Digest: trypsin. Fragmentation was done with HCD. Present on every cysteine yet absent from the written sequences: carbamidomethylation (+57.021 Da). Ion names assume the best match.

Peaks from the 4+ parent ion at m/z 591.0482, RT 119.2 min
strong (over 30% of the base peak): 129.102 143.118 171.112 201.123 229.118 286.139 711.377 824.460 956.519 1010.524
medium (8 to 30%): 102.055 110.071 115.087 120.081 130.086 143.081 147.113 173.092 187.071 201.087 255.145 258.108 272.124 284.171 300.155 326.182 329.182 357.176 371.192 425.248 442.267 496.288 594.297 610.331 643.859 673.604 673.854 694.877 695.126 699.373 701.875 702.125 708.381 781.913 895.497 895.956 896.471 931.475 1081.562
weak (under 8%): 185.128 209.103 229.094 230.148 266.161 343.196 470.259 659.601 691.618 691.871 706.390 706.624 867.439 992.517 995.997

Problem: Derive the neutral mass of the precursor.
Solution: 2360.164 Da; that is (m/z − 1.00728) times 4.

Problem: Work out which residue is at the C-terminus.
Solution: Lysine, i.e. K.

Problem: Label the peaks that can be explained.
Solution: {"102.055": "E immonium", "110.071": "H immonium", "120.081": "F immonium", "129.102": "y1-H2O", "130.086": "y1-NH3", "147.113": "y1", "201.123": "a2", "229.094": "internal GGN", "229.118": "b2", "258.108": "internal EAG", "266.161": "y2-H2O", "272.124": "internal AAE", "284.171": "y2", "300.155": "b3", "343.196": "a4", "371.192": "b4", "643.859": "y11++", "699.373": "y12-H2O++", "708.381": "y12++", "781.913": "y13++", "867.439": "y15++", "895.956": "y16++", "931.475": "y17++", "956.519": "y8", "995.997": "y18++"}

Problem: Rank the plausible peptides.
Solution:
  DLAAEAGGNFETTKPGELYIHK, probability 0.99

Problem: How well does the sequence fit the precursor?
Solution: The expected m/z is 591.0485, making the error -0.5 ppm.

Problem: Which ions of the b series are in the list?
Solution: b2, b3 and b4.